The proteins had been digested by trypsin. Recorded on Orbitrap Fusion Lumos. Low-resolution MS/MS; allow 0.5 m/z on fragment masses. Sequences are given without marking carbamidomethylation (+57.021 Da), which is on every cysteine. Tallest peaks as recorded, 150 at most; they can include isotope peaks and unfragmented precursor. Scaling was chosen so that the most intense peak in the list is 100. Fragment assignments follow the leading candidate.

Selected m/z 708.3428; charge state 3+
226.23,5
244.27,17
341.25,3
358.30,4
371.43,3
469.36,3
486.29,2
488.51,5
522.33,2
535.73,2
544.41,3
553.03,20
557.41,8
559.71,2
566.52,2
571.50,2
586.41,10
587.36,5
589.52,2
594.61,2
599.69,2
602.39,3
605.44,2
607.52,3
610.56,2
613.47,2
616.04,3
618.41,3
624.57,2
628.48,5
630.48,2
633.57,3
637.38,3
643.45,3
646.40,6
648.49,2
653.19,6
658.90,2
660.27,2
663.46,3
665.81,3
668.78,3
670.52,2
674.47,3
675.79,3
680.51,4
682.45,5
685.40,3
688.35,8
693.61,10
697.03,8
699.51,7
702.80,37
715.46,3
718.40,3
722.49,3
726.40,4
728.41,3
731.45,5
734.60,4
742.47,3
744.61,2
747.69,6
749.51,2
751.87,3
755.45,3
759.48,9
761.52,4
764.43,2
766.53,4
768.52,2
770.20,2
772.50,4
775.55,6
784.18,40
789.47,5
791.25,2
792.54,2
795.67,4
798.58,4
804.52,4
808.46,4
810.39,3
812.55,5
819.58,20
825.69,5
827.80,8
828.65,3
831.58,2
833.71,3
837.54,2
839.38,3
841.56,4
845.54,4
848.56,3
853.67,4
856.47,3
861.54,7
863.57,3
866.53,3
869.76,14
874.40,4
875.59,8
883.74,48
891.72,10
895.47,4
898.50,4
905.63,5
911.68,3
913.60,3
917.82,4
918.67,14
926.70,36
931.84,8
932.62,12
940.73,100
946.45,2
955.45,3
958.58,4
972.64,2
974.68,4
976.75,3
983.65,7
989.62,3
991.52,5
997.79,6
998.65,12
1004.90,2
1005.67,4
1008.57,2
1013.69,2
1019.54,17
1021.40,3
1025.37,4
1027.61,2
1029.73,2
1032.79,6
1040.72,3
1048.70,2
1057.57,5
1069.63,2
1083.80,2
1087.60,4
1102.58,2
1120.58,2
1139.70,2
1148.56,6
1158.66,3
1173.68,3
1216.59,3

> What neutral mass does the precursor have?
2122.007 Da, i.e. (m/z − 1.00728) × 3.

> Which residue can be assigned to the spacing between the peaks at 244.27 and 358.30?
The interval measures 114.03 and matches asparagine (N), residue mass 114.04.

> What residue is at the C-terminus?
Lysine, i.e. K.

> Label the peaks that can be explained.
ion	m/z
y2	244.27
y3	358.30
y4	486.29
y5	557.41
y9++	553.03
y15++	918.67
b5	646.40
b6	759.48
b8	1019.54
b9	1148.56
b12++	784.18
b14++	883.74
b15++	940.73
y7 or b13++	819.58
precursor-H2O+++	702.80

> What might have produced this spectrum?
RMWATIMEERFDAQNPK
Match probability: 0.99